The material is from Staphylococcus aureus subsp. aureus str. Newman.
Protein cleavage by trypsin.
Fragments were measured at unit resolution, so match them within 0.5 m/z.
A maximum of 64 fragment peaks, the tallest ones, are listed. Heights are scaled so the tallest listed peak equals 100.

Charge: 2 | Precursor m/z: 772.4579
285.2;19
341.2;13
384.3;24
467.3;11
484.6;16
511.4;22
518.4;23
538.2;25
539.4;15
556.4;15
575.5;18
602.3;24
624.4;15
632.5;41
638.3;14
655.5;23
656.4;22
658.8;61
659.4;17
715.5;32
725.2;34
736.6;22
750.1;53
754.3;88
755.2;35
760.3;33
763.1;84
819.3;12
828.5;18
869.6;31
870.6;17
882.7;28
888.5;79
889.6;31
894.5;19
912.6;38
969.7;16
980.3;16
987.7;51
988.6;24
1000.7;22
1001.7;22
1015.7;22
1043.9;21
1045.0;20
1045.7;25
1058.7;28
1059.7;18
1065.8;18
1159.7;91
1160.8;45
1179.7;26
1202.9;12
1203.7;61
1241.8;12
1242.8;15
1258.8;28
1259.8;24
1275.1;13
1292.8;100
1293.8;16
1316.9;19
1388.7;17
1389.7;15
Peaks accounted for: b12+ (1292.8), p-H2O++ (763.1), y11+ (1203.7), y6+ (632.5), b8+ (912.6), y13++ (715.5), y8+ (882.7), b11+ (1179.7), y9+ (1045.7), y11++ (602.3), b8-H2O+ (894.5), y12+ (1316.9), y5+ (575.5), b9+ (969.7), b12+ isotope (1293.8), b3+ (341.2)
First choice: NLLGTYLHGPILPK(+8.01)
How sure: 0.99
Modified residues: a heavy SILAC label on K14
Molecular formula: C67[13C]6H118N16[15N]2O18
Calculated mass: 1542.9013 Da
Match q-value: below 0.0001
Protein: Lipid II isoglutaminyl synthase (glutamine-hydrolyzing) subunit GatD (gatD, A0A0H3JN63)
Residues: 182-195
Protein's organism: Staphylococcus aureus
Observed mass: 1542.901 Da
Stretches of unproven order: G4-T5, L7-H8, P10-I11, P13-K14